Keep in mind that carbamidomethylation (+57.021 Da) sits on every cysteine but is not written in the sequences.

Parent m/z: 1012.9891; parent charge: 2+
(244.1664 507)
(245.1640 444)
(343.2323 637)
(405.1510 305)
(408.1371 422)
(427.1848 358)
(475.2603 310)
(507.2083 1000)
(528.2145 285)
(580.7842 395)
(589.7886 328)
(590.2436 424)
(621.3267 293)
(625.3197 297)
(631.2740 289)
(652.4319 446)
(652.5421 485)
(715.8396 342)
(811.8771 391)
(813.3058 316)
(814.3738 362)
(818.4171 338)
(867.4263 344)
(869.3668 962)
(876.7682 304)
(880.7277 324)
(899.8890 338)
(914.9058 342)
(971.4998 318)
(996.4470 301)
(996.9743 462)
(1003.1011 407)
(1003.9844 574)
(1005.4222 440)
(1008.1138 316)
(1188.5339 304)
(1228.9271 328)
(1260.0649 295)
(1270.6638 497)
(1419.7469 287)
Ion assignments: 244.17 = y2, 343.23 = y3, 408.14 = b3, 507.21 = b4, 590.24 = b5-H2O, 652.43 = y6, 869.37 = b7, 1003.98 = parent-H2O 2+, 1270.66 = y11
Best hit: YEDVTFNSQCEPIVVPK [high]
Elemental formula: C90H137N21O30S
Monoisotopic mass: 2023.9561 Da
Error: +3.7 ppm
Backbone bonds with an ion: 7 of 16
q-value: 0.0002
Protein: Selenide, water dikinase (NEF87_000002, A0ABY6HMT5)
Protein's organism: Candidatus Lokiarchaeum
Measured neutral mass: 2023.964 Da
Residues whose order the peaks leave open: Y1-D3, T5-F6, S8-E11, P12-V14, P16-K17

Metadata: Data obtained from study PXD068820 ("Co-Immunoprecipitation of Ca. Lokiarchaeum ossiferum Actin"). Sample from Candidatus Lokiarchaeum ossiferum. The proteins underwent trypsin digestion. Mass spectrometer: timsTOF HT.